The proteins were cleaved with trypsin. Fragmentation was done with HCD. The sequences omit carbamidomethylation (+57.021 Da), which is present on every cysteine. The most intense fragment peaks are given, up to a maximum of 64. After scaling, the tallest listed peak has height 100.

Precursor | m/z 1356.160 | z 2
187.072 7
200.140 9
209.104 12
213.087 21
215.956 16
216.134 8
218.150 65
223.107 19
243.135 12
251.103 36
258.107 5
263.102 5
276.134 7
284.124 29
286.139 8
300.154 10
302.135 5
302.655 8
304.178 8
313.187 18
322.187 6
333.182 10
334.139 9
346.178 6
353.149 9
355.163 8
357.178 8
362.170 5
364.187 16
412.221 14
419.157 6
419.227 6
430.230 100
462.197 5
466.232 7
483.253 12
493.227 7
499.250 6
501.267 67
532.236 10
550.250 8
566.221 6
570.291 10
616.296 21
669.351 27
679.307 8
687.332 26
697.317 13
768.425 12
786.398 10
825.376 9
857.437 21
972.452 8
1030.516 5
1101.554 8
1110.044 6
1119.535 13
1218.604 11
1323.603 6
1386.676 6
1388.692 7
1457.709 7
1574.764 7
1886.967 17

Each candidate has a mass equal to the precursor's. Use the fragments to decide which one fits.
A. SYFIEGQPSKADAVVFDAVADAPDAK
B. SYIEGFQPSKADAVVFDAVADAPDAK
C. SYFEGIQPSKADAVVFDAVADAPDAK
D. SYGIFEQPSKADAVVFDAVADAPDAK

SYIEGFQPSKADAVVFDAVADAPDAK, listed as B. Per candidate, the matched b and y ions number 18 for A, 22 for B, 18 for C and 18 for D.

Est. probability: 0.99
Ion assignments: internal EG = 187.072; y2-H2O = 200.140; internal PD = 213.087; internal SK = 216.134; y2 = 218.150; a2 = 223.107; internal IE = 243.135; b2 = 251.103; internal ADA = 258.107; internal FD = 263.102; internal FQ = 276.134; internal DAP = 284.124; internal DAV = 286.139; internal IEG = 300.154; internal PSK = 313.187; y3 = 333.182; internal EGF = 334.139; b3-H2O = 346.178; internal ADAP = 355.163; internal ADAV = 357.178; internal VFD = 362.170; b3 = 364.187; y4-H2O = 412.221; y4 = 430.230; internal EGFQ = 462.197; y5-H2O = 483.253; b4 = 493.227; internal PSKAD = 499.250; y5 = 501.267; b5-H2O = 532.236; b5 = 550.250; internal PSKADA = 570.291; y6 = 616.296; b6-H2O = 679.307; y7 = 687.332; b6 = 697.317; y8 = 786.398; b7 = 825.376; y9 = 857.437; y10 = 972.452; y22-NH3^2+ = 1101.554; y22^2+ = 1110.044; y11 = 1119.535; y12 = 1218.604; b12 = 1323.603; y14 = 1388.692; y16 = 1574.764; y19 = 1886.967